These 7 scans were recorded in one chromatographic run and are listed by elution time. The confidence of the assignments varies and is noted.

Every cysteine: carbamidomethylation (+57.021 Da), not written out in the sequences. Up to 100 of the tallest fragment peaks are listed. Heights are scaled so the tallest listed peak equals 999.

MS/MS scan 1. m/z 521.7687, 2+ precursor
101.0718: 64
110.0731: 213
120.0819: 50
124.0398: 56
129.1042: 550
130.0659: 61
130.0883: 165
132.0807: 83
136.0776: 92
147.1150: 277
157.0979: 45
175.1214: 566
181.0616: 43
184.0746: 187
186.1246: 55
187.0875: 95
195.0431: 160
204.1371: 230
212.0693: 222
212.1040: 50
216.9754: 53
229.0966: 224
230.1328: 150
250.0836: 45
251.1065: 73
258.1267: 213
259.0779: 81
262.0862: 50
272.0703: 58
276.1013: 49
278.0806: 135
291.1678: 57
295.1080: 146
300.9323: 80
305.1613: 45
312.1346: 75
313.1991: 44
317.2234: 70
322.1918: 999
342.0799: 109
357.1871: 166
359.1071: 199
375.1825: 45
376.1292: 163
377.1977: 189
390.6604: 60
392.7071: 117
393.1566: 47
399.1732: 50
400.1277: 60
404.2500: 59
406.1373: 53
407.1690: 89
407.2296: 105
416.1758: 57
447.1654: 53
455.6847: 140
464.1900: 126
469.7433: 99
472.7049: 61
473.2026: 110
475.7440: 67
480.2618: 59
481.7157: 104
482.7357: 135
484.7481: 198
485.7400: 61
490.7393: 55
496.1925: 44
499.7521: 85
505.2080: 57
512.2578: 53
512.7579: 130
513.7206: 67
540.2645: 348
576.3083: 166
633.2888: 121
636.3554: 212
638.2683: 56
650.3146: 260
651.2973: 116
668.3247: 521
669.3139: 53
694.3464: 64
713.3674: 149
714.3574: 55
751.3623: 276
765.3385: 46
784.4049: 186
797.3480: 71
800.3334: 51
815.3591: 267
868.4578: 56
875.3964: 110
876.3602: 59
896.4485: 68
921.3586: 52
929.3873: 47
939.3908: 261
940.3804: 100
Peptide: AWAHGDLSGK at M+1
Certainty: confident
Other candidates: none close
Molecular formula: C46H68N14O14
Backbone bonds with an ion: 6 of 9
Neutral mass: 1041.523 Da (M+1 peak)
Ions assigned: 147.1150 is y1, 204.1371 is y2, 291.1678 is y3, 576.3083 is y6, 713.3674 is y7, 357.1871 is y7^2, 784.4049 is y8, 392.7071 is y8^2, 258.1267 is b2, 751.3623 is b7, 129.1042 is y1-H2O, 130.0883 is y1-NH3, 186.1246 is y2-H2O, 230.1328 is a2, 512.2578 is precursor-H2O^2, 512.7579 is precursor-NH3^2, 110.0731 is imm(H)

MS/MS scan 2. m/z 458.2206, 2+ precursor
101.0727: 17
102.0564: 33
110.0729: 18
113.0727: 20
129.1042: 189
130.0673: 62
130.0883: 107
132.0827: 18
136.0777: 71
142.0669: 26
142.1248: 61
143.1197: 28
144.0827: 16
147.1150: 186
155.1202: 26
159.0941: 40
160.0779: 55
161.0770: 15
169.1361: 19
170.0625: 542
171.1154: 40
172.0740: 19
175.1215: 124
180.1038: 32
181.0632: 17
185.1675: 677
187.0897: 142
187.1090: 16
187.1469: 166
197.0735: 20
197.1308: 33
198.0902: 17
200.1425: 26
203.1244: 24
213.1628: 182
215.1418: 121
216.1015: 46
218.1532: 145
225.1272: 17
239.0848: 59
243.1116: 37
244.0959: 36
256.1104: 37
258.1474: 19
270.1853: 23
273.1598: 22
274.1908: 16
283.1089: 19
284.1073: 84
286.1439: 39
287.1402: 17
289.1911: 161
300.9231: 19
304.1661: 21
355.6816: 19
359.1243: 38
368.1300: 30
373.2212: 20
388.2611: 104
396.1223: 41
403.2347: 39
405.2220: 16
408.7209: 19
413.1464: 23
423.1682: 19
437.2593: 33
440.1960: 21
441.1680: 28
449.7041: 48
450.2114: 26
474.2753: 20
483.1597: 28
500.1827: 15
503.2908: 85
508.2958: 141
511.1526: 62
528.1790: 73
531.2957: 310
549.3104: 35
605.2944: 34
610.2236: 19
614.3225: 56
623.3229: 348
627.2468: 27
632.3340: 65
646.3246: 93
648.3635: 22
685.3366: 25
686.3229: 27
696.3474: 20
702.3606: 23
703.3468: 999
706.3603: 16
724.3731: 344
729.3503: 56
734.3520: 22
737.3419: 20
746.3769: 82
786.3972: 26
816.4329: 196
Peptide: WN[Ammonia-loss]EDVAAK
Certainty: likely
Other candidates: none close
Neutral mass: 914.427 Da
Ions assigned: 147.1150 is y1, 218.1532 is y2, 289.1911 is y3, 388.2611 is y4, 503.2908 is y5, 632.3340 is y6, 729.3503 is y7, 284.1073 is b2, 528.1790 is b4, 627.2468 is b5, 129.1042 is y1-H2O, 130.0883 is y1-NH3, 200.1425 is y2-H2O, 614.3225 is y6-H2O, 396.1223 is b3-NH3, 511.1526 is b4-NH3, 610.2236 is b5-NH3, 256.1104 is a2, 500.1827 is a4, 449.7041 is precursor-NH3^2, 102.0564 is imm(E), 159.0941 is imm(W)

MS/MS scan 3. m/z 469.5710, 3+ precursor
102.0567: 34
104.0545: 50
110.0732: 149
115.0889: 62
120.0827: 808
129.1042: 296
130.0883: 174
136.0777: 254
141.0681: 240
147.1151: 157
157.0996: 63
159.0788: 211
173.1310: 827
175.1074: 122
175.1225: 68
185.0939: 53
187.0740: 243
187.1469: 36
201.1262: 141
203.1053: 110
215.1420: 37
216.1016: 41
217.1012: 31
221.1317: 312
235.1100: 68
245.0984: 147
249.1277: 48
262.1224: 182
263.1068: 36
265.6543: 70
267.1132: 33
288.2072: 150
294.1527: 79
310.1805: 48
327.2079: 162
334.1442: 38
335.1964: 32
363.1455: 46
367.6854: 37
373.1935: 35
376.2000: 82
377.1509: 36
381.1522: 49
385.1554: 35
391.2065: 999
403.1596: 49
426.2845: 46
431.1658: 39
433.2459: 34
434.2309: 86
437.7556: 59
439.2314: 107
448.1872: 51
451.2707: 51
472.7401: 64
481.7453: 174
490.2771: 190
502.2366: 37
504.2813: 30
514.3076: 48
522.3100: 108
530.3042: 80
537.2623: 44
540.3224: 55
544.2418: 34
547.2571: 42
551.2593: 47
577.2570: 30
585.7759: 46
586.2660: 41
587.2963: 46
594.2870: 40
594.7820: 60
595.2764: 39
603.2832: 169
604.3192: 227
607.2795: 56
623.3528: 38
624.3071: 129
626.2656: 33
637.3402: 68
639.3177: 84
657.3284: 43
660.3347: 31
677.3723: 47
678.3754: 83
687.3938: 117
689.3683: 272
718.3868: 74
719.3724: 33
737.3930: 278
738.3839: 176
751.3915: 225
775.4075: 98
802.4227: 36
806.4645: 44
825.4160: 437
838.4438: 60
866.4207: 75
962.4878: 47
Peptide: SLNEHSTDAYLR at M+1
Certainty: confident
Other candidates: none close
Molecular formula: C59H92N18O22
Backbone bonds with an ion: 9 of 11
Neutral mass: 1405.691 Da (M+1 peak)
Ions assigned: 175.1225 is y1, 288.2072 is y2, 451.2707 is y3, 522.3100 is y4, 637.3402 is y5, 738.3839 is y6, 825.4160 is y7, 962.4878 is y8, 481.7453 is y8^2, 603.2832 is y10^2, 201.1262 is b2, 472.7401 is y8-H2O^2, 537.2623 is y9-H2O^2, 594.2870 is y10-H2O^2, 594.7820 is y10-NH3^2, 607.2795 is b11-H2O^2, 173.1310 is a2, 102.0567 is imm(E), 110.0732 is imm(H), 136.0777 is imm(Y)

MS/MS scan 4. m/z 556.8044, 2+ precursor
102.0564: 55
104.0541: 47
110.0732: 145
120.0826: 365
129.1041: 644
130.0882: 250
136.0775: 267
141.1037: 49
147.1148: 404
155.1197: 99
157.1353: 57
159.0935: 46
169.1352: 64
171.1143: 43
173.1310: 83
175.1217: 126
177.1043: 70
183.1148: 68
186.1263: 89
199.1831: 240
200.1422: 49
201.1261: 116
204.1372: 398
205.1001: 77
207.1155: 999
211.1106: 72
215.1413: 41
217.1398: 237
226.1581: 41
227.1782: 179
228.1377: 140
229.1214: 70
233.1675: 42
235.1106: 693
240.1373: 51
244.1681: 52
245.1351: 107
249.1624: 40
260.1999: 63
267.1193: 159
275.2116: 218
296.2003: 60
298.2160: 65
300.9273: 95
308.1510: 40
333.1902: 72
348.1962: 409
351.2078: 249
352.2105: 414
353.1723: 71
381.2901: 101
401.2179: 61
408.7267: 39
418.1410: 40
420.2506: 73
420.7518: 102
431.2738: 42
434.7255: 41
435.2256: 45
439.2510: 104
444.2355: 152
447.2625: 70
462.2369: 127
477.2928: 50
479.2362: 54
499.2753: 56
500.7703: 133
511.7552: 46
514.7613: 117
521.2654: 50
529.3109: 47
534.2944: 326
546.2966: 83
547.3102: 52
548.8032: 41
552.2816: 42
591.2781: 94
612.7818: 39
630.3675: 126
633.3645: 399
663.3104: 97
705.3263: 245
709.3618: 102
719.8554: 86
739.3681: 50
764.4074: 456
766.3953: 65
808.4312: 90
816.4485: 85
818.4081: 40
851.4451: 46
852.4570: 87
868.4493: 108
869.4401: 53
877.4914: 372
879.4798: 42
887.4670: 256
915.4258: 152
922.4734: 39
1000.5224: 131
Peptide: SFLMVSGDKK at M+1
Certainty: confident
Other candidates: none close
Molecular formula: C49H82N12O15S
Backbone bonds with an ion: 7 of 9
Neutral mass: 1111.594 Da (M+1 peak)
Ions assigned: 147.1148 is y1, 275.2116 is y2, 447.2625 is y4, 534.2944 is y5, 633.3645 is y6, 764.4074 is y7, 877.4914 is y8, 439.2510 is y8^2, 235.1106 is b2, 348.1962 is b3, 479.2362 is b4, 129.1041 is y1-H2O, 130.0882 is y1-NH3, 207.1155 is a2, 104.0541 is imm(M), 120.0826 is imm(F)

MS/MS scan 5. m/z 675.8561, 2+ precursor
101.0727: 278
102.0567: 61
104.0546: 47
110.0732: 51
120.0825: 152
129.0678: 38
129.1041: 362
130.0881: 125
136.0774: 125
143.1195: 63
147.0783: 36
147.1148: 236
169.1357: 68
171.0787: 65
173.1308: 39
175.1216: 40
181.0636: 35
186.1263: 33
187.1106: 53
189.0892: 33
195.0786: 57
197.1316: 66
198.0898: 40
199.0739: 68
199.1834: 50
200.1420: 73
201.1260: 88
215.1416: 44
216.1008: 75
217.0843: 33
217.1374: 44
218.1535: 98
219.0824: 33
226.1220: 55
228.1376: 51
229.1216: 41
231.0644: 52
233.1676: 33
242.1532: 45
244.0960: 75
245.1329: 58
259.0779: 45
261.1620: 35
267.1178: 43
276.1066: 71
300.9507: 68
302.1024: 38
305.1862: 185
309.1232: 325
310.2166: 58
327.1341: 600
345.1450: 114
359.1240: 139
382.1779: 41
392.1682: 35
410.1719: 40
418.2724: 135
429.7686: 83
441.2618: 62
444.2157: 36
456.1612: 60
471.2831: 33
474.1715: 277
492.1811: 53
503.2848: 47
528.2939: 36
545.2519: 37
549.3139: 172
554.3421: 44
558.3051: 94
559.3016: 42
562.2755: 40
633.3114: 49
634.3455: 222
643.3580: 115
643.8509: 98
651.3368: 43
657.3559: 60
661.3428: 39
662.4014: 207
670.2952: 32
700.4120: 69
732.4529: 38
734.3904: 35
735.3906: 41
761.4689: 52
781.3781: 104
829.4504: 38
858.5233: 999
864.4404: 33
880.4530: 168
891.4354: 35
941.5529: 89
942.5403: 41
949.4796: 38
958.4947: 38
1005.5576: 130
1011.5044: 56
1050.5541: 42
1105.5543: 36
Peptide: ESQM[Oxidation]PVLMLSAK at M+1
Certainty: confident
Other candidates: none close
Molecular formula: C57H100N14O19S2
Backbone bonds with an ion: 10 of 11
Neutral mass: 1349.698 Da (M+1 peak)
Ions assigned: 147.1148 is y1, 218.1535 is y2, 305.1862 is y3, 418.2724 is y4, 549.3139 is y5, 662.4014 is y6, 761.4689 is y7, 858.5233 is y8, 429.7686 is y8^2, 1005.5576 is y9, 503.2848 is y9^2, 217.0843 is b2, 345.1450 is b3, 492.1811 is b4, 129.1041 is y1-H2O, 130.0881 is y1-NH3, 200.1420 is y2-H2O, 201.1260 is y2-NH3, 471.2831 is y9-CH4SO^2, 558.3051 is y10-H2O^2, 199.0739 is b2-H2O, 327.1341 is b3-H2O, 474.1715 is b4-H2O, 670.2952 is b6-H2O, 102.0567 is a1, 189.0892 is a2, 643.3580 is precursor-CH4SO^2, 169.1357 is int(PV-CO), 197.1316 is int(PV), 198.0898 is int(SQ-H2O), 216.1008 is int(SQ), 245.1329 is int(LM), 276.1066 is int(QM[Oxidation]), 310.2166 is int(PVL), 441.2618 is int(PVLM), 554.3421 is int(PVLML), 101.0727 is imm(Q), 104.0546 is imm(M)

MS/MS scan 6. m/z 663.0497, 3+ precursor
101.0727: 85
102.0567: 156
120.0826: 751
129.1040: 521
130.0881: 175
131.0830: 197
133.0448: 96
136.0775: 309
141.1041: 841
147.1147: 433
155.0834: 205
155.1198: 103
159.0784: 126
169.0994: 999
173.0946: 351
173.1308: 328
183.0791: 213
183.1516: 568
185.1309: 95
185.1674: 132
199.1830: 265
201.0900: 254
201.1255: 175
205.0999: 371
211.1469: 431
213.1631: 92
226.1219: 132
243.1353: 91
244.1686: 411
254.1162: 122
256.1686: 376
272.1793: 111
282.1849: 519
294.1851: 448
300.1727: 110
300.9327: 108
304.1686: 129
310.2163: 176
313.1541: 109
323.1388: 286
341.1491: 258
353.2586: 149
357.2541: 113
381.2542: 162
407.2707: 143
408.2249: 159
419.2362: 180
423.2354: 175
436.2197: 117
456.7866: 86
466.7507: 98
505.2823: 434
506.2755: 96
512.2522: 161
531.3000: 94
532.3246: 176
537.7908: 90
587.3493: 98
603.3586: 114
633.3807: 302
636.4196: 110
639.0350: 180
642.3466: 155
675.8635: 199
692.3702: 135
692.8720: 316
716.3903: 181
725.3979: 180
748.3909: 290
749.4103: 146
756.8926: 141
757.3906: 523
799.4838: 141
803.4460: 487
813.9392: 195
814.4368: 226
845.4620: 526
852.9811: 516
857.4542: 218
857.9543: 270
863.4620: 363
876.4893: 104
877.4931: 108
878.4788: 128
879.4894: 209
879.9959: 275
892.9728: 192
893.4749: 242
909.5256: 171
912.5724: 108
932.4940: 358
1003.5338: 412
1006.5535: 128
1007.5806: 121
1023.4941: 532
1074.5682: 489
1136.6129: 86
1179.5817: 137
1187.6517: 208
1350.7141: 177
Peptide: APIVGVVYLAASPDKPNFK at M+1
Certainty: confident
Other candidates: none close
Molecular formula: C94H148N22O25
Backbone bonds with an ion: 16 of 18
Neutral mass: 1986.127 Da (M+1 peak)
Ions assigned: 147.1147 is y1, 294.1851 is y2, 408.2249 is y3, 505.2823 is y4, 633.3807 is y5, 845.4620 is y7, 423.2354 is y7^2, 932.4940 is y8, 466.7507 is y8^2, 1003.5338 is y9, 1074.5682 is y10, 537.7908 is y10^2, 1187.6517 is y11, 1350.7141 is y12, 675.8635 is y12^2, 725.3979 is y13^2, 803.4460 is y15^2, 852.9811 is y16^2, 909.5256 is y17^2, 639.0350 is y18^3, 169.0994 is b2, 282.1849 is b3, 381.2542 is b4, 636.4196 is b7, 799.4838 is b8, 912.5724 is b9, 129.1040 is y1-H2O, 130.0881 is y1-NH3, 716.3903 is y13-H2O^2, 141.1041 is a2, 353.2586 is a4, 131.0830 is int(AS-CO), 159.0784 is int(AS), 183.1516 is int(PI-CO), 185.1309 is int(LA), 185.1674 is int(IV-CO), 211.1469 is int(PI), 213.1631 is int(IV), 256.1686 is int(VGV), 310.2163 is int(PIV), 419.2362 is int(GVVY), 120.0826 is imm(F), 136.0775 is imm(Y)

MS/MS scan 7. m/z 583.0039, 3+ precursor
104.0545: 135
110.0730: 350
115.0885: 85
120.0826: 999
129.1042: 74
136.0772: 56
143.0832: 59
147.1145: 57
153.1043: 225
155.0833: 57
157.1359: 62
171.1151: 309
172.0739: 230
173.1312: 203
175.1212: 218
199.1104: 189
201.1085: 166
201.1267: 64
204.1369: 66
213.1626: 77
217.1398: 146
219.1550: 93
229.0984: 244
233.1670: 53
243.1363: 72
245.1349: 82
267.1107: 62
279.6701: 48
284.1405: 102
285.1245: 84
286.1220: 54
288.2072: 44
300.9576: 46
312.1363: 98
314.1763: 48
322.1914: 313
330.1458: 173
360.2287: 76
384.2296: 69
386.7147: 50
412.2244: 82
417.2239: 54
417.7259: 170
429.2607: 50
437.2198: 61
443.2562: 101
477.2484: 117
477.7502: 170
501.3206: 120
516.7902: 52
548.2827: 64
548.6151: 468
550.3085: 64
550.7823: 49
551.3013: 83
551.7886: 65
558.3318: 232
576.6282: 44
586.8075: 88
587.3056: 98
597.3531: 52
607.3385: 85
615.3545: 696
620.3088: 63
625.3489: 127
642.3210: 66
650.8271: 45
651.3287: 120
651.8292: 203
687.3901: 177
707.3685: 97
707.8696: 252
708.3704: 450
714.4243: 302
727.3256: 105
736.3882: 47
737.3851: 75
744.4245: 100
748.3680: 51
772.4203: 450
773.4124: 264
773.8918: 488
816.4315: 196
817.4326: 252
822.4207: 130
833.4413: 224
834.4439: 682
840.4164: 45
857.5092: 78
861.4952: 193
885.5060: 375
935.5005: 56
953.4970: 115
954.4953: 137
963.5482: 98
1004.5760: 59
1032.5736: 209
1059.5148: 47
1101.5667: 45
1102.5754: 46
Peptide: NRPIGSFLFVGPTGVGK at M+1
Certainty: confident
Other candidates: none close
Molecular formula: C81H128N22O21
Backbone bonds with an ion: 9 of 16
Neutral mass: 1745.990 Da (M+1 peak)
Ions assigned: 147.1145 is y1, 204.1369 is y2, 360.2287 is y4, 558.3318 is y6, 279.6701 is y6^2, 615.3545 is y7, 714.4243 is y8, 861.4952 is y9, 625.3489 is b6, 772.4203 is b7, 386.7147 is b7^2, 885.5060 is b8, 443.2562 is b8^2, 1032.5736 is b9, 516.7902 is b9^2, 129.1042 is y1-H2O, 607.3385 is b6-H2O, 597.3531 is a6, 744.4245 is a7, 857.5092 is a8, 1004.5760 is a9, 412.2244 is int(PTGVG), 120.0826 is imm(F)

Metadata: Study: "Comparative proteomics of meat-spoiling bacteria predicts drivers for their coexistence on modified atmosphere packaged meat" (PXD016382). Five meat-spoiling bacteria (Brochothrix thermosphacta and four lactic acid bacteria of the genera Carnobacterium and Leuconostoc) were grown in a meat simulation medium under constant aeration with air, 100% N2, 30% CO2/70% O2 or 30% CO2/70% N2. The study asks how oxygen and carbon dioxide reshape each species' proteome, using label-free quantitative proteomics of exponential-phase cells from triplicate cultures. Experimental condition: material: bacterial cells; medium: meat simulation medium; time: exponential growth phase. Proteins were digested with trypsin. Note that the data were acquired on Q Exactive HF-X with HCD fragmentation.